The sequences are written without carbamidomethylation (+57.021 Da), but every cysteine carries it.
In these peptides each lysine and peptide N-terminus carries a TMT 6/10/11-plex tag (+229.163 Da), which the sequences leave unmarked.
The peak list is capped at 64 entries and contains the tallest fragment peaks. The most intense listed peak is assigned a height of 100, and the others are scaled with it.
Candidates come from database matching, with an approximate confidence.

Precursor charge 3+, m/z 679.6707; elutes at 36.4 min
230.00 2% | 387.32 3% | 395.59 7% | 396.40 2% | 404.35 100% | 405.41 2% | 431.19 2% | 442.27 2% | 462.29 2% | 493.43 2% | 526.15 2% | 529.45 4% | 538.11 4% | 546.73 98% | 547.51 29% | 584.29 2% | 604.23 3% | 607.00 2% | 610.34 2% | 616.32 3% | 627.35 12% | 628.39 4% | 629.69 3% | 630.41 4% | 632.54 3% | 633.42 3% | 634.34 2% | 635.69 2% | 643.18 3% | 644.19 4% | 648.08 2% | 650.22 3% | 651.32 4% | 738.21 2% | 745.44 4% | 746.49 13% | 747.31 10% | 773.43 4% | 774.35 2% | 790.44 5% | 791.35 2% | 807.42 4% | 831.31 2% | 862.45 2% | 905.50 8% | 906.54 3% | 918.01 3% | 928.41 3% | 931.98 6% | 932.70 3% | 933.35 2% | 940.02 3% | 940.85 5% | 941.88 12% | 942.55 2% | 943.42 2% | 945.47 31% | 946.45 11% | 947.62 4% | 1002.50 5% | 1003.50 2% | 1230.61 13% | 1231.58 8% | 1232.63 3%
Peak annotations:
807.42  y6
404.35  y6(2+)
546.73  y9(2+)
604.23  y10(2+)
746.49  y13(2+)
431.19  b2
773.43  b5
945.47  b7
1002.50  b8
1230.61  b10
931.98  b15(2+)
442.27  y3-NH3
627.35  y5-NH3
905.50  y7-NH3
928.41  b7-NH3
745.44  a5
628.39  y5-NH3 iso1
774.35  b5 iso1
906.54  y7-NH3 iso1
946.45  b7 iso1
1003.50  b8 iso1
1231.58  b10 iso1
Suggested sequence: SNDNLGDGIDYGQQRR, 99%
Modified residues: only the fixed ones | Backbone bonds with an ion: 8 of 15 | Source protein: Uncharacterized protein (PECAL_3P25720, A0A8J2WZN8) | Location: 252-267 | Organism: Pelagomonas calceolata | Order not shown by the fragments: S1-N2, N4-L5, I9-D10, Y11-R15

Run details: Sample organism: Pelagomonas calceolata. Sample details: strain: CCMP1756; material: cells; medium: Aquil synthetic seawater; mixed conditions: iron replete, deplete and resupply at high and low light, day and night, plus pooled reference; fraction: 9. Cleaved with trypsin. Instrument = LTQ Orbitrap Velos; fragmentation = CID. Expect fragment mass errors of up to 0.5 m/z.